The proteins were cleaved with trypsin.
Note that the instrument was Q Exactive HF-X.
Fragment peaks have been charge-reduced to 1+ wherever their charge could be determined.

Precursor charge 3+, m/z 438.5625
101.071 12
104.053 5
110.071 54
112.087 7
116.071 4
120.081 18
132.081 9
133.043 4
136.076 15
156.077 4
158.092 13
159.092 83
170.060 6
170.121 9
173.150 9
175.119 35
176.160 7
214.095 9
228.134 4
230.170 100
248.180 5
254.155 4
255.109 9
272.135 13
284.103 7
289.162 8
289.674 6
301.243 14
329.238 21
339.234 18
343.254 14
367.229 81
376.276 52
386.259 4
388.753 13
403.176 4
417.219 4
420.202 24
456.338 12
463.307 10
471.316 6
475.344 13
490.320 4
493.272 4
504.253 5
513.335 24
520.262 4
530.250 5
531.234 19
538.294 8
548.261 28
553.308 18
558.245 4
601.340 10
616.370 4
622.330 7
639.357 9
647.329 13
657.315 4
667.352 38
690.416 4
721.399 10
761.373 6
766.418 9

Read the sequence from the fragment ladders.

Since the precursor at m/z 438.5625 has charge 3+, its neutral mass is 1312.666 Da.

y ladder (C-terminus first), start = water + proton (19.018):
y1 175.119: +156.101 = R
y2 289.162: +114.043 = N
y3 420.202: +131.040 = M
y4 548.261: +128.059 = Q
y5 647.329: +99.068 = V
y6 761.373: +114.044 = N
Delta mass, final y ion to intact peptide (MH+): 552.30 = perhaps H + W, after taking off the terminal +229.16 (order unknown)

b-ion ladder, read starting at the N-terminus, from a single proton (1.007):
b1 367.229: +366.222 = H with the terminal +229.16
b2 553.308: +186.079 = W
b3 667.352: +114.044 = N
b4 766.418: +99.066 = V

Peptide matched to the spectrum: [+229.1629]-HWNVQMNR, computed mass 1312.666 Da.

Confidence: 99%
Explained peaks:
101.07: imm(Q)
104.05: imm(M)
110.07: imm(H)
112.09: imm(R-NH3)
158.09: y(1)-NH3
159.09: imm(W)
175.12: y(1)
228.13: internal-VQ
230.17: intact tag
272.14: y(2)-NH3
289.16: y(2)
339.23: a(1)
367.23: b(1)
403.18: y(3)-NH3
420.20: y(3)
504.25: b(6)-H2O(2+)
530.25: y(4)-H2O
531.23: y(4)-NH3
548.26: y(4)
553.31: b(2)
639.36: a(3)
647.33: y(5)
667.35: b(3)
761.37: y(6)
766.42: b(4)